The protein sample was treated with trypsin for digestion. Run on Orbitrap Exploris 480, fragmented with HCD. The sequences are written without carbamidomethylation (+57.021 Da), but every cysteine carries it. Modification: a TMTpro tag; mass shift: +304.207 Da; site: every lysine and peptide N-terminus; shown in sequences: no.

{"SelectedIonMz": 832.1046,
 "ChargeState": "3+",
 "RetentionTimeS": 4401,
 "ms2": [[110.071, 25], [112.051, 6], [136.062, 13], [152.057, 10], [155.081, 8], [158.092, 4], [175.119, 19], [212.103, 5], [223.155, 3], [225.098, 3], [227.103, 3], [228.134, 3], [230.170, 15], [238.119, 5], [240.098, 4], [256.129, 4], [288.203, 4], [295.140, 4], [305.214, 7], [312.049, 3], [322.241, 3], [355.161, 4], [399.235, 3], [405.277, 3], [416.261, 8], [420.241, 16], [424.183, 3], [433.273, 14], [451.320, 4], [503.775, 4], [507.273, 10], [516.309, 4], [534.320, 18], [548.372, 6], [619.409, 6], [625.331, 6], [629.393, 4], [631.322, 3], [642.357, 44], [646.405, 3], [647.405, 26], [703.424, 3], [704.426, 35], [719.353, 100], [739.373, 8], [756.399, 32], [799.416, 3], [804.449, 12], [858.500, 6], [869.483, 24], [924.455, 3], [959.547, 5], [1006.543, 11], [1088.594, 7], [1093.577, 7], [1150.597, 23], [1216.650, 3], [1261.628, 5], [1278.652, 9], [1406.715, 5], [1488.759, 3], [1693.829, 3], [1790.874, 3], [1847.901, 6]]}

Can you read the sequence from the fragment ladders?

The neutral mass is 2493.292 Da for the 3+ precursor at m/z 832.1046.

Start at 19.018 (water plus a proton) and follow the y series from the C-terminus:
y1 175.119: +156.101 = R
y2 288.203: +113.084 = L/I
y3 416.261: +128.058 = Q
y5 642.357: +226.096 = a gap, perhaps E + P
y6 756.399: +114.042 = N
y7 869.483: +113.084 = L/I
y8 1006.543: +137.060 = H
y9 1093.577: +87.034 = S
y10 1150.597: +57.020 = G
y11 1278.652: +128.055 = Q
y12 1406.715: +128.063 = Q
y? 1693.829: +287.114 = a gap, perhaps T + W
y? 1790.874: +97.045 = P
y? 1847.901: +57.027 = G
Mass difference, last y ion to MH+: 646.40 = a gap, perhaps R + W, after taking off the terminal +304.21

b fragments, read from the N-terminus, starting with one proton (1.007):
b1 433.273: +432.266 = Q with the terminal +304.21
b2 534.320: +101.047 = T
b3 647.405: +113.085 = L/I
b4 704.426: +57.021 = G
b6 858.500: +154.074 = a gap, perhaps G + P
b7 959.547: +101.047 = T
b8 1088.594: +129.047 = E
b9 1216.650: +128.056 = Q
b? 1488.759: +272.109 = residues not identified by this step

The complement of y 1693.829 lies 57.02 from b 858.500: G

These steps get as far as QTLGPGTEQQGSHLN(226.096 Da)QLR, leaving the gaps open. Read L as L or I.

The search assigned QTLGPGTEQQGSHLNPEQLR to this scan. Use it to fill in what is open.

226.096: PE, 226.095 by calculation
The peptide's calculated mass is 2493.290 Da.

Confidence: very high, 99%
Labelled peaks: y1 +R (175.119), y2 +L (288.203), y3 +Q (416.261), y5 +PE (642.357), y6 +N (756.399), y7 +L (869.483), y8 +H (1006.543), y8^2 (503.775), y9 +S (1093.577), y10 +G (1150.597), y11 +Q (1278.652), y12 +Q (1406.715), y15 +GTE (1693.829), y16 +P (1790.874), y17 +G (1847.901), y17^2 (924.455), b1 +Q (433.273), b2 +T (534.320), b3 +L (647.405), b4 +G (704.426), b6 +PG (858.500), b7 +T (959.547), b8 +E (1088.594), b9 +Q (1216.650), b12 +QGS (1488.759), y1-NH3 (158.092), y3-NH3 (399.235), y5-NH3 (625.331), y6-NH3 (739.373), y11-NH3 (1261.628), y11-NH3^2 (631.322), b2-H2O (516.309), b3-H2O (629.393), a1 (405.277), a3 (619.409), GP internal (155.081), NP internal (212.103), SH internal (225.098), PE internal (227.103), LN internal (228.134), PGT-H2O internal (238.119), PGT internal (256.129), PEQ internal (355.161), imm(H) (110.071), whole tag (305.214)